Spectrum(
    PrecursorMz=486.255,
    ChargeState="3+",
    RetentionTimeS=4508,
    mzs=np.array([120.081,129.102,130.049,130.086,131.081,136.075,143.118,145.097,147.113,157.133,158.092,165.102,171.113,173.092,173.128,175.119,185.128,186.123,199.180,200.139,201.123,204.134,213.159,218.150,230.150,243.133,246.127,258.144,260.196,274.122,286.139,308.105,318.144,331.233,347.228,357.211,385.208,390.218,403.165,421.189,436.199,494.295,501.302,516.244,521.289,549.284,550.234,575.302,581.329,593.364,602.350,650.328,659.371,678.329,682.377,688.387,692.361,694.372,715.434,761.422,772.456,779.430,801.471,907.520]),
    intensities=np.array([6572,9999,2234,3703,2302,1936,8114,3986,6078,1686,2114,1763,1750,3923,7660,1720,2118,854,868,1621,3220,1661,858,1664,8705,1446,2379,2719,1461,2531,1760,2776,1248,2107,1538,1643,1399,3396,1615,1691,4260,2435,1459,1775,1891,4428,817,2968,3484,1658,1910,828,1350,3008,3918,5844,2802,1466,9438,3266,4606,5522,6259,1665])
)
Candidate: KFC[+57.0215]LEPTSFTVK (99%)
PTMs: carbamidomethylation on C3; Elemental formula: C67H105N15O19S; Bond coverage: 8 of 11; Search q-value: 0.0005; Residues the ladder does not order: K1-C3, T10-V11
Fragment assignments: imm(F) 120.081, y1-18 129.102, y1-17 130.086, y1 147.113, int. PTS 286.139, y3 347.228, y7(2+) 390.218, int. C[+57.0215]LE 403.165, int. FC[+57.0215]L 421.189, b3 436.199, y4 494.295, a4 521.289, b4 549.284, int. FC[+57.0215]LE 550.234, y5 581.329, a5 650.328, b5 678.329, y6 682.377, y7-18 761.422, y7 779.430

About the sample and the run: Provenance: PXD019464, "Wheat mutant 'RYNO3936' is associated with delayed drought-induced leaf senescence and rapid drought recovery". The sample under study is from Triticum aestivum. Leaf TCA/acetone protein extraction, reduction, MMTS alkylation, trypsin digestion, C18 stage-tip cleanup, iTRAQ labelling, LC-MS/MS on Orbitrap Fusion. Sample conditions: material: leaf. Digestion of the proteins employed trypsin. Acquisition instrument: Orbitrap Fusion.